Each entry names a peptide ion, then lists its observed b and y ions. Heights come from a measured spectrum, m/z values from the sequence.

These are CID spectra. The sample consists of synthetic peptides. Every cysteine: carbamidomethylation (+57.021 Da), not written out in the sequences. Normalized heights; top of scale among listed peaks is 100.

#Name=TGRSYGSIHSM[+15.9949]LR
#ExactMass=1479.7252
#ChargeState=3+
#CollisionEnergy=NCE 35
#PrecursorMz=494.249
158.092 = 2 = b3^2+
159.076 = 1 = b2
175.119 = 6 = y1
283.140 = 1 = b5^2+
288.203 = 5 = y2
311.651 = 1 = b6^2+
315.178 = 4 = b3
330.168 = 84 = y5^2+
355.167 = 6 = b7^2+
386.710 = 7 = y6^2+
402.210 = 1 = b4
411.709 = 4 = b8^2+
430.226 = 12 = y7^2+
435.238 = 13 = y3
480.238 = 94 = b9^2+
522.270 = 100 = y4
523.754 = 27 = b10^2+
540.269 = 2 = y9^2+
565.273 = 2 = b5
583.785 = 7 = y10^2+
597.272 = 13 = b11^2+
622.294 = 6 = b6
653.814 = 12 = b12^2+
659.329 = 62 = y5
690.346 = 2 = y12^2+
709.326 = 35 = b7
772.413 = 1 = y6
822.410 = 81 = b8
859.445 = 1 = y7
916.467 = 1 = y8
959.469 = 1 = b9
1079.530 = 1 = y9

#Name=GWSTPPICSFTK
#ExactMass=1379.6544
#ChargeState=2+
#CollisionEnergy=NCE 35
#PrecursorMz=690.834
244.108 = 16 = b2
248.160 = 1 = y2
331.140 = 3 = b3
378.191 = 1 = y6^2+
395.229 = 1 = y3
426.718 = 1 = y7^2+
432.188 = 7 = b4
475.244 = 23 = y8^2+
482.261 = 2 = y4
525.768 = 7 = y9^2+
529.241 = 1 = b5
569.284 = 4 = y10^2+
626.293 = 1 = b6
642.292 = 5 = y5
662.324 = 2 = y11^2+
739.377 = 3 = b7
755.376 = 1 = y6
852.428 = 5 = y7
899.408 = 2 = b8
949.481 = 100 = y8
986.440 = 1 = b9
1050.529 = 11 = y9
1133.508 = 1 = b10
1137.561 = 17 = y10
1234.556 = 1 = b11

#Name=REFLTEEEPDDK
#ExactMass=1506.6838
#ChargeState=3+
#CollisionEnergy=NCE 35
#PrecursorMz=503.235
147.113 = 1 = y1
189.087 = 1 = y3^2+
217.113 = 1 = b3^2+
237.613 = 13 = y4^2+
262.140 = 16 = y2
273.655 = 2 = b4^2+
286.151 = 3 = b2
302.135 = 5 = y5^2+
324.179 = 25 = b5^2+
366.656 = 20 = y6^2+
377.167 = 3 = y3
388.701 = 12 = b6^2+
431.177 = 24 = y7^2+
433.219 = 8 = b3
453.222 = 52 = b7^2+
474.219 = 100 = y4
481.701 = 30 = y8^2+
517.743 = 56 = b8^2+
538.243 = 1 = y9^2+
546.303 = 45 = b4
566.269 = 3 = b9^2+
603.262 = 49 = y5
611.777 = 1 = y10^2+
623.783 = 4 = b10^2+
647.351 = 36 = b5
676.299 = 1 = y11^2+
681.296 = 11 = b11^2+
732.305 = 51 = y6
776.394 = 25 = b6
861.347 = 17 = y7
905.436 = 10 = b7
962.395 = 3 = y8
1034.479 = 4 = b8

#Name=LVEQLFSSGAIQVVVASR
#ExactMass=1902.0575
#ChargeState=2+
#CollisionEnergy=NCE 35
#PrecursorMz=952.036
333.188 = 9 = y3
342.202 = 3 = b3
432.257 = 23 = y4
470.261 = 5 = b4
500.301 = 3 = y10^2+
531.325 = 19 = y5
583.345 = 13 = b5
587.333 = 3 = y12^2+
630.393 = 15 = y6
717.409 = 4 = y14^2+
730.413 = 22 = b6
758.452 = 42 = y7
781.438 = 30 = y15^2+
817.445 = 68 = b7
845.960 = 12 = y16^2+
871.536 = 33 = y8
895.494 = 17 = y17^2+
904.477 = 15 = b8
942.573 = 100 = y9
961.499 = 4 = b9
999.595 = 48 = y10
1032.536 = 18 = b10
1086.627 = 31 = y11
1145.620 = 23 = b11
1173.659 = 43 = y12
1273.679 = 8 = b12
1320.727 = 37 = y13
1372.747 = 14 = b13
1433.811 = 10 = y14
1471.816 = 17 = b14
1561.870 = 2 = y15
1570.884 = 13 = b15
1641.921 = 8 = b16
1690.912 = 1 = y16
1728.953 = 4 = b17

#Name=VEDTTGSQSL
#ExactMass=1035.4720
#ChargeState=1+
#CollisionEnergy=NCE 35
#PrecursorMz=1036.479
344.145 = 3 = b3
347.193 = 2 = y3
434.225 = 2 = y4
445.193 = 3 = b4
491.246 = 10 = y5
546.241 = 10 = b5
592.294 = 30 = y6
603.262 = 14 = b6
690.294 = 29 = b7
693.341 = 19 = y7
808.368 = 25 = y8
818.353 = 100 = b8
905.385 = 80 = b9
937.411 = 2 = y9

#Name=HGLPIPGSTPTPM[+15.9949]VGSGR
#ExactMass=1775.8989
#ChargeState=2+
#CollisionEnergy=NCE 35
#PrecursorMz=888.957
308.172 = 18 = b3
319.172 = 1 = y3
376.194 = 4 = y4
405.224 = 4 = b4
459.229 = 1 = y9^2+
475.262 = 1 = y5
518.309 = 34 = b5
553.269 = 1 = y11^2+
578.311 = 1 = b12^2+
581.780 = 1 = y12^2+
615.361 = 2 = b6
622.298 = 2 = y6
630.306 = 28 = y13^2+
672.383 = 2 = b7
686.848 = 4 = y14^2+
701.363 = 1 = b14^2+
719.350 = 7 = y7
729.874 = 1 = b15^2+
735.375 = 5 = y15^2+
773.390 = 3 = b16^2+
791.917 = 31 = y16^2+
820.398 = 8 = y8
820.427 = 8 = y17^2+
860.462 = 18 = b9
917.451 = 20 = y9
957.515 = 1 = b10
1018.499 = 7 = y10
1058.563 = 6 = b11
1105.531 = 3 = y11
1155.616 = 1 = b12
1162.552 = 5 = y12
1259.605 = 100 = y13
1302.651 = 1 = b13
1372.689 = 3 = y14
1401.719 = 2 = b14
1458.741 = 1 = b15
1469.742 = 70 = y15
1545.773 = 1 = b16
1582.826 = 6 = y16
1602.794 = 1 = b17
1639.847 = 1 = y17

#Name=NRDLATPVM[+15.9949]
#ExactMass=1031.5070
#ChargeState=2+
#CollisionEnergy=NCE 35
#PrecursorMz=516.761
166.053 = 8 = y1
250.135 = 1 = b4^2+
265.122 = 2 = y2
271.151 = 1 = b2
336.177 = 1 = b6^2+
362.174 = 96 = y3
384.704 = 1 = b7^2+
386.178 = 1 = b3
434.238 = 1 = b8^2+
459.739 = 1 = y8^2+
463.222 = 21 = y4
499.262 = 9 = b4
534.259 = 3 = y5
570.299 = 23 = b5
647.343 = 1 = y6
671.347 = 100 = b6
762.370 = 2 = y7
768.400 = 1 = b7
867.468 = 19 = b8
918.471 = 1 = y8

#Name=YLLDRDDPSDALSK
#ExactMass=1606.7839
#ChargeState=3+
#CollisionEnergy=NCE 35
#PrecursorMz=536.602
234.145 = 1 = y2
267.150 = 1 = y5^2+
277.155 = 9 = b2
331.187 = 1 = b5^2+
347.229 = 1 = y3
359.193 = 5 = y7^2+
388.701 = 1 = b6^2+
390.239 = 1 = b3
416.706 = 1 = y8^2+
418.266 = 1 = y4
446.214 = 6 = b7^2+
474.219 = 1 = y9^2+
494.740 = 1 = b8^2+
505.266 = 1 = b4
533.293 = 1 = y5
552.270 = 1 = y10^2+
595.770 = 1 = b10^2+
609.784 = 5 = y11^2+
620.325 = 1 = y6
631.288 = 1 = b11^2+
661.367 = 1 = b5
666.326 = 100 = y12^2+
687.830 = 1 = b12^2+
717.378 = 7 = y7
722.868 = 7 = y13^2+
731.346 = 1 = b13^2+
776.394 = 1 = b6
832.405 = 1 = y8
891.421 = 2 = b7
947.432 = 1 = y9
1075.505 = 1 = b9